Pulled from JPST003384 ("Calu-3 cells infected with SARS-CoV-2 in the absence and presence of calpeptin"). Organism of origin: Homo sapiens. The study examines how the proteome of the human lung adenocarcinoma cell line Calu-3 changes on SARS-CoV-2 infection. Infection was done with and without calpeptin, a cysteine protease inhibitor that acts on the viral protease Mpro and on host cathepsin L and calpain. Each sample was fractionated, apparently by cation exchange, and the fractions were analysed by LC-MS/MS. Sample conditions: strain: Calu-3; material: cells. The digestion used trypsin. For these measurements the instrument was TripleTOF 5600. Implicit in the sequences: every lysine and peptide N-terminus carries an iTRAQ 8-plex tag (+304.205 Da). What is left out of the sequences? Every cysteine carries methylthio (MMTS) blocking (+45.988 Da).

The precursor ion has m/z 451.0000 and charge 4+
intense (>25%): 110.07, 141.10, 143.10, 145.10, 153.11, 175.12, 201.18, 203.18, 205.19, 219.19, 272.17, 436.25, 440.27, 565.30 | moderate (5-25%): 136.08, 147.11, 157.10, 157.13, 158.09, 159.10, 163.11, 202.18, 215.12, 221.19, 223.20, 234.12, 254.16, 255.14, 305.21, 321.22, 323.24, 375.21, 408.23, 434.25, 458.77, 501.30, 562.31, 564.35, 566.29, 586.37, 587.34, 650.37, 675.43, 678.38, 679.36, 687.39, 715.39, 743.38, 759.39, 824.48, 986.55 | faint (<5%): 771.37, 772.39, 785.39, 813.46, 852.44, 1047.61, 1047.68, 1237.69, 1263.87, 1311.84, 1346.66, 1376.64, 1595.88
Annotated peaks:
175.12 → y1
272.17 → y2
715.39 → y6
986.55 → y9
562.31 → y10^2+
436.25 → b1
565.30 → b2
678.38 → b3
408.23 → b4^2+
255.14 → y2-NH3
785.39 → y7-NH3
110.07 → H immonium
305.21 → whole tag
Best hit: MELHALSTGREPR
Confidence: 99%
PTMs: only the fixed ones
Calculated monoisotopic mass: 1799.9619 Da
Mass error: +5.0 ppm
Explained intensity: 29%
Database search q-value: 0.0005
From protein: Proteasome subunit beta type-10 (PSMB10, P40306)
Taxon: Homo sapiens
Neutral mass: 1799.971 Da